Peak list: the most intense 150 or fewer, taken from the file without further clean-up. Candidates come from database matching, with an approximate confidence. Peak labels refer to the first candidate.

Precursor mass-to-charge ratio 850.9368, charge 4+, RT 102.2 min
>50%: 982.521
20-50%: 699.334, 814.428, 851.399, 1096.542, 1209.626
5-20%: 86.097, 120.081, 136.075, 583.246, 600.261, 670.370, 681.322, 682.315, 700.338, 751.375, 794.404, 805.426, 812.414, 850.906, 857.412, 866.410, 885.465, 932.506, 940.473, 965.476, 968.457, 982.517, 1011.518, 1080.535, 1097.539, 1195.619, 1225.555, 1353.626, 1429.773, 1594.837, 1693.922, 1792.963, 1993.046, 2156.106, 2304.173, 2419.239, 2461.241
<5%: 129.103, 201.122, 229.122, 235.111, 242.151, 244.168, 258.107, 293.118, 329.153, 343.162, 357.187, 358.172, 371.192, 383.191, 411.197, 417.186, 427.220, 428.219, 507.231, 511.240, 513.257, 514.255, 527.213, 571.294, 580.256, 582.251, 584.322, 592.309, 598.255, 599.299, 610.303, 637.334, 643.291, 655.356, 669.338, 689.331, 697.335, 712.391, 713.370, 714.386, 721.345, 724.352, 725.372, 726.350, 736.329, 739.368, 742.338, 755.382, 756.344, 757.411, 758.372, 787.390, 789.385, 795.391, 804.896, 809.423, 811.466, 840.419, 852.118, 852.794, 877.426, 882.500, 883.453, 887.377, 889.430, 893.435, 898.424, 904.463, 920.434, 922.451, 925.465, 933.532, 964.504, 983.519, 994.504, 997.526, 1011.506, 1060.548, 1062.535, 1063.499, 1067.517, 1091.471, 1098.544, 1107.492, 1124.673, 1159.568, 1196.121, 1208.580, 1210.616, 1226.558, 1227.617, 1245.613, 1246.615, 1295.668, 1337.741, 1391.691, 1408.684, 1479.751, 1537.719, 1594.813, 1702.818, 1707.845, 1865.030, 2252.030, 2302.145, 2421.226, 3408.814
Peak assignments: 982.521 [y10+] | 699.334 [b7+] | 814.428 [y8+] | 1096.542 [y11+] | 1209.626 [y12+] | 86.097 [immonium L/I] | 1693.922 [y16+] | 812.414 [b8+] | 1080.535 [b11-H2O+] | 2419.239 [b22+] | 1993.046 [y19+] | 1097.539 [y11+ iso1] | 670.370 [y6+] | 1011.518 [b10+] | 120.081 [immonium F] | 965.476 [y10-NH3+] | 2156.106 [y20+] | 940.473 [b9+] | 2461.241 [y23+] | 600.261 [b6+] | 1792.963 [y17+] | 932.506 [y18++] | 1195.619 [y22++] | 682.315 [b7-NH3+] | 885.465 [y9+] | 700.338 [b7+ iso1] | 1594.837 [y15+] | 681.322 [b7-H2O+] | 136.075 [immonium Y] | 794.404 [b8-H2O+] | 583.246 [b6-NH3+] | 244.168 [y2+] | 258.107 [b2+] | 1408.684 [b13+] | 757.411 [y7+] | 129.103 [y1-H2O+] | 1707.845 [b16+] | 428.219 [b4+] | 427.220 [int PSIE] | 1337.741 [y13+] | 582.251 [b6-H2O+] | 983.519 [a10+] | 1245.613 [b12+] | 242.151 [int IQ] | 1196.121 [y22++ iso1] | 922.451 [b9-H2O+] | 1098.544 [y11+ iso2] | 1227.617 [b12-H2O+] | 201.122 [int SI] | 1246.615 [b12+ iso1] | 964.504 [y10-H2O+] | 1537.719 [b14+] | 343.162 [int AVGD] | 795.391 [b8-NH3+] | 527.213 [int SFYE] | 371.192 [int VGDV]
Match: QEAVGDVIQASFYEAVVEQKLNPAGSPSIEPK, 99%
Modifications: none; Elemental formula: C151H238N38O51; Calculated mass: 3399.7198 Da; Precursor error: -0.5 ppm; Share of listed intensity explained: 61%; Organism: Pseudomonas fluorescens; Observed mass: 3399.718 Da; Residues the ladder does not order: Q1-E2, A3-V4, G5-D6, S11-F12, E18-Q19, P27-E30, P31-K32

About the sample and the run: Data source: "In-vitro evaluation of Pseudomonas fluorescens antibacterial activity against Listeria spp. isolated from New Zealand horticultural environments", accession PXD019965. The origin of the sample is Pseudomonas fluorescens. Conditions of this sample: material: cells; medium: BHI broth; time: 24 h growth; extract: whole-cell lysate, tryptic digest. Cleaved with trypsin. Tandem mass spectra were obtained on TripleTOF 6600.